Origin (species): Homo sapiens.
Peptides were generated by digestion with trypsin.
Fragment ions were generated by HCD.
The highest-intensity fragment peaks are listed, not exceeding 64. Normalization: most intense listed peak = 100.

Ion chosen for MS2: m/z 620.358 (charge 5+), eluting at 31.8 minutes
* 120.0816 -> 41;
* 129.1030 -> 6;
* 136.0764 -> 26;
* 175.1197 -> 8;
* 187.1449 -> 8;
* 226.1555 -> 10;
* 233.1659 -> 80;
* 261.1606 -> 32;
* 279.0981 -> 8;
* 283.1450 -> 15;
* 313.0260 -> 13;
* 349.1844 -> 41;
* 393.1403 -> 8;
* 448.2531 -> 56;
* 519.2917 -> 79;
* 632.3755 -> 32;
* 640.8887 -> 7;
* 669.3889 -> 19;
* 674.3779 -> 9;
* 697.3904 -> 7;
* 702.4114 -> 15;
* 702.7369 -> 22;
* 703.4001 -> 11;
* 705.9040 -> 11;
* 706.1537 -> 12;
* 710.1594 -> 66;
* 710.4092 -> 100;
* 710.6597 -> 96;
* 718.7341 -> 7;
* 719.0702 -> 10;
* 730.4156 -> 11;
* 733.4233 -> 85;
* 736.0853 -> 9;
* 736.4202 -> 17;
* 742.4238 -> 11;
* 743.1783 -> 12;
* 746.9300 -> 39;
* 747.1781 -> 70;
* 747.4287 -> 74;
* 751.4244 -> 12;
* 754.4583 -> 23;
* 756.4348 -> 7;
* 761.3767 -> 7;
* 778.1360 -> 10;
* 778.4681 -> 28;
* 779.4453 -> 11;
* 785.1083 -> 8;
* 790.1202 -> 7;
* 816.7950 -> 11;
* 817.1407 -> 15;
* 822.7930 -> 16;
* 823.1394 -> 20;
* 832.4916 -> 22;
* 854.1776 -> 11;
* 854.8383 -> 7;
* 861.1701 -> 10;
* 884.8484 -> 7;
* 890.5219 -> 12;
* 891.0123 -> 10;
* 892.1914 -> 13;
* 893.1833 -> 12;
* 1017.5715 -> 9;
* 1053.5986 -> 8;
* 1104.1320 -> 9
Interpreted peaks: 120.08: immonium F, 136.08: immonium Y, 175.12: y1, 233.17: a2, 261.16: b2, 349.18: y3, 393.14: internal YDN, 448.25: y4, 519.29: y5, 632.38: y6, 733.42: y7, 754.46: y21+++, 778.14: y22+++, 832.49: y8, 892.19: y25+++, 1017.57: y10
Likeliest peptide: IFYDNLAPKKKPKSPKPQNAVTIAVSSR (strong, 90%)
Modifications: none | Monoisotopic mass: 3096.7448 Da | Intensity explained: 38% | Cleavages seen: 12 of 27 | From protein: Cytosolic 5'-nucleotidase 1A (NT5C1A, Q9BXI3) | Position in protein: 32-59 | Stretches of unproven order: I1-F2, D4-L6, P8-Q18, N19-A20